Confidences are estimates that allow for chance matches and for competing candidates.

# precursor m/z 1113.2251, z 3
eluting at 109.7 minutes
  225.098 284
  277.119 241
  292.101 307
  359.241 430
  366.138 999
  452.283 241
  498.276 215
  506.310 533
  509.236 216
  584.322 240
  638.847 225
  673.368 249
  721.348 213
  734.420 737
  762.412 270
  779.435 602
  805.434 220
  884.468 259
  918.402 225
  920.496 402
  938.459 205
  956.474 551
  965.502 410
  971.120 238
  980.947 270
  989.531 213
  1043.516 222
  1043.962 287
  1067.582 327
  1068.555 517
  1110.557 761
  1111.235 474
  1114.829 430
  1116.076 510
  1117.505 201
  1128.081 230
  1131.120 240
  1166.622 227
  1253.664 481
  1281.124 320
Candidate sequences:
1) VSPDPVAIDAPGGFLFEWWSVFWDIFIAR (90%)
Mods: none; Explained intensity: 29%; Bonds covered: 9 of 28; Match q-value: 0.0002; Observed mass: 3336.653 Da
Fragment ions:
  225.098 284 (?)
  277.119 241 (?)
  292.101 307 (?)
  359.241 430 (y3)
  366.138 999 (?)
  452.283 241 (?)
  498.276 215 (?)
  506.310 533 (y4)
  509.236 216 (?)
  584.322 240 (?)
  638.847 225 (?)
  673.368 249 (?)
  721.348 213 (?)
  734.420 737 (y6)
  762.412 270 (?)
  779.435 602 (b8)
  805.434 220 (?)
  884.468 259 (?)
  918.402 225 (?)
  920.496 402 (y7)
  938.459 205 (?)
  956.474 551 (?)
  965.502 410 (b10)
  971.120 238 (?)
  980.947 270 (?)
  989.531 213 (?)
  1043.516 222 (?)
  1043.962 287 (?)
  1067.582 327 (y8)
  1068.555 517 (?)
  1110.557 761 (?)
  1111.235 474 (?)
  1114.829 430 (?)
  1116.076 510 (?)
  1117.505 201 (?)
  1128.081 230 (?)
  1131.120 240 (?)
  1166.622 227 (y9)
  1253.664 481 (y10)
  1281.124 320 (?)

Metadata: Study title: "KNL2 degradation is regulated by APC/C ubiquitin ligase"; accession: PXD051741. Species: Arabidopsis thaliana. Recorded for this sample: extract: IgG bead affinity purification, in-gel tryptic digest. Digested with trypsin. The instrument was maXis.